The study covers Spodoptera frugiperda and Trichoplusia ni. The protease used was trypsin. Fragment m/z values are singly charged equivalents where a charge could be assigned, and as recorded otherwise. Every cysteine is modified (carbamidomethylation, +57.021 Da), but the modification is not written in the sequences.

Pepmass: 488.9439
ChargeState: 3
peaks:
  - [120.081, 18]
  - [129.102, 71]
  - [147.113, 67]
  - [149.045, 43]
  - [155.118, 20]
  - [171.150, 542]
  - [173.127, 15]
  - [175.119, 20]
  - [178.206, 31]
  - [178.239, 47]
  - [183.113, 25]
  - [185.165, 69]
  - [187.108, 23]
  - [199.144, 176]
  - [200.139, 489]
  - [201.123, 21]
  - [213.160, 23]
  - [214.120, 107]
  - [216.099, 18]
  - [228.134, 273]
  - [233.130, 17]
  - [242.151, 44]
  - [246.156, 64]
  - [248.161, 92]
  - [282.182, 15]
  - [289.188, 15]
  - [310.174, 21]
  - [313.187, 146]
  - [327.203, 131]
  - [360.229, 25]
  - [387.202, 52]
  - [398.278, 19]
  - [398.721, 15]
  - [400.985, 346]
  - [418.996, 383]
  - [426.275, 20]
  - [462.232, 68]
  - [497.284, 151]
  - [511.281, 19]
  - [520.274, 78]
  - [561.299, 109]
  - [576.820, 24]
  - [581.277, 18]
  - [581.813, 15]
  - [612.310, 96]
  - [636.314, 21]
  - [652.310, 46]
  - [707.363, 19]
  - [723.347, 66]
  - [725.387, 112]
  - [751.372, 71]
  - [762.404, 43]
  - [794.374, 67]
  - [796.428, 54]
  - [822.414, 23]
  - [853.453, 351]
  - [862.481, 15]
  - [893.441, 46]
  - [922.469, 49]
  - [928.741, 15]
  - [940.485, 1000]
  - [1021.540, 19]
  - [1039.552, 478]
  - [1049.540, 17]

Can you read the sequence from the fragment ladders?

The precursor has m/z 488.9439 and charge 3+, which gives a neutral mass of 1463.810 Da.

y series, read from the C-terminus, starting from water plus a proton (19.018):
y1 147.113: +128.095 = K
y3 289.188: +142.075 = a gap consistent with A + A
y4 360.229: +71.041 = A
y5 497.284: +137.055 = H
y6 612.310: +115.026 = a gap consistent with D
y7 725.387: +113.077 = L/I
y8 796.428: +71.041 = A
y9 853.453: +57.025 = G
y10 940.485: +87.032 = S
y11 1039.552: +99.067 = V
Last y ion to MH+: 425.27 = an unresolved gap

b series, N-terminal residue first, counted from a proton (1.007):
b2 199.144: +198.137 = a gap consistent with V + V
b3 313.187: +114.043 = N
b4 426.275: +113.088 = L/I

Result: [gap 198.137]NLVSGAL[gap 115.026]HA[gap 142.075]K, incomplete where a mass is shown. Each L may be isoleucine.

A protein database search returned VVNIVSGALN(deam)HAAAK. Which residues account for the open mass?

198.137 Da is VV, whose residues add up to 198.137.
115.026 Da is N(deam), whose residues add up to 115.027.
142.075 Da is AA, whose residues add up to 142.074.
Whole peptide: calculated 1463.810 Da, measured 1463.810.

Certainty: 99%
Annotation:
* 147.113 = y1
* 289.188 = y3
* 360.229 = y4
* 497.284 = y5
* 612.310 = y6
* 725.387 = y7
* 796.428 = y8
* 398.721 = y8++
* 853.453 = y9
* 940.485 = y10
* 1039.552 = y11
* 520.274 = y11++
* 576.820 = y12++
* 199.144 = b2
* 313.187 = b3
* 426.275 = b4
* 129.102 = y1-H2O
* 200.139 = y2-H2O
* 201.123 = y2-NH3
* 922.469 = y10-H2O
* 462.232 = y10-NH3++
* 1021.540 = y11-H2O
* 511.281 = y11-H2O++
* 171.150 = a2
* 398.278 = a4
* 185.165 = int. IV-CO
* 187.108 = int. VS
* 213.160 = int. IV
* 214.120 = int. VN
* 216.099 = int. SGA
* 228.134 = int. NI
* 242.151 = int. GAL
* 327.203 = int. VNI